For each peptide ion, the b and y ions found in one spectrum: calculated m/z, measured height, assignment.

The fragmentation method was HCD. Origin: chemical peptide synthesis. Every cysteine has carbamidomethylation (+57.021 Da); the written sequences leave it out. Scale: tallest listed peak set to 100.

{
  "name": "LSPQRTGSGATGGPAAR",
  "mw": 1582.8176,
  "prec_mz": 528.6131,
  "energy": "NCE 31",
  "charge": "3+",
  "msms": [[175.119, 2, "y1"], [201.123, 22, "b2"], [207.627, 4, "y4^2+"], [315.172, 7, "y7^2+"], [414.246, 9, "y4"], [471.267, 8, "y5"], [528.289, 40, "y6"], [528.775, 21, "b11^2+"], [629.337, 10, "y7"], [643.832, 6, "y14^2+"], [692.358, 100, "y15^2+"], [735.874, 20, "y16^2+"], [757.395, 3, "y9"], [955.496, 2, "b10"]]
}

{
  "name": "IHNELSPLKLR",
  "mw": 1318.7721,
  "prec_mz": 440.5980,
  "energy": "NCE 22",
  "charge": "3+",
  "msms": [[175.119, 1, "y1"], [251.150, 34, "b2"], [288.203, 4, "y2"], [304.164, 1, "b5^2+"], [313.721, 37, "y5^2+"], [347.680, 7, "b6^2+"], [357.237, 7, "y6^2+"], [365.193, 3, "b3"], [396.206, 1, "b7^2+"], [413.779, 8, "y7^2+"], [416.298, 11, "y3"], [478.300, 6, "y8^2+"], [494.236, 14, "b4"], [529.382, 6, "y4"], [535.322, 100, "y9^2+"], [603.851, 28, "y10^2+"], [607.320, 9, "b5"], [626.435, 27, "y5"], [694.352, 12, "b6"], [713.467, 9, "y6"], [826.551, 4, "y7"], [904.489, 1, "b8"]]
}

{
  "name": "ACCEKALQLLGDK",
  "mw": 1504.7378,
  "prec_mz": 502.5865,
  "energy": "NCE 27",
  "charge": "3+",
  "msms": [[147.113, 13, "y1"], [232.075, 17, "b2"], [319.161, 16, "y3"], [432.245, 18, "y4"], [481.215, 7, "b8^2+"], [493.306, 2, "y9^2+"], [537.757, 3, "b9^2+"], [545.329, 24, "y5"], [557.827, 6, "y10^2+"], [637.842, 100, "y11^2+"], [673.388, 12, "y6"], [717.858, 17, "y12^2+"], [720.280, 11, "b6"], [786.472, 5, "y7"], [833.364, 3, "b7"], [857.509, 2, "y8"], [961.423, 6, "b8"]]
}

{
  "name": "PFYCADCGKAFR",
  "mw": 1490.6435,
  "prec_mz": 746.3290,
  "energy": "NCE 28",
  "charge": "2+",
  "msms": [[175.119, 31, "y1"], [245.128, 72, "b2"], [393.224, 20, "y3"], [408.192, 29, "b3"], [542.737, 12, "y9^2+"], [568.222, 14, "b4"], [578.341, 18, "y5"], [624.268, 100, "y10^2+"], [697.803, 60, "y11^2+"], [738.372, 49, "y6"], [853.398, 42, "y7"], [924.436, 66, "y8"], [1084.466, 89, "y9"], [1247.530, 99, "y10"], [1317.539, 12, "b11"]]
}

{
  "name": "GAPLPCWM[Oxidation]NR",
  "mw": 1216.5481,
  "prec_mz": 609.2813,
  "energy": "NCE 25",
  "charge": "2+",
  "msms": [[129.066, 1, "b2"], [175.119, 1, "y1"], [226.119, 24, "b3"], [289.162, 1, "y2"], [339.203, 14, "b4"], [436.197, 1, "y3"], [436.255, 1, "b5"], [440.184, 70, "y6^2+"], [496.726, 2, "y7^2+"], [545.252, 100, "y8^2+"], [580.771, 2, "y9^2+"], [622.277, 3, "y4"], [782.307, 2, "y5"], [879.360, 94, "y6"], [992.444, 4, "y7"], [1089.497, 4, "y8"]]
}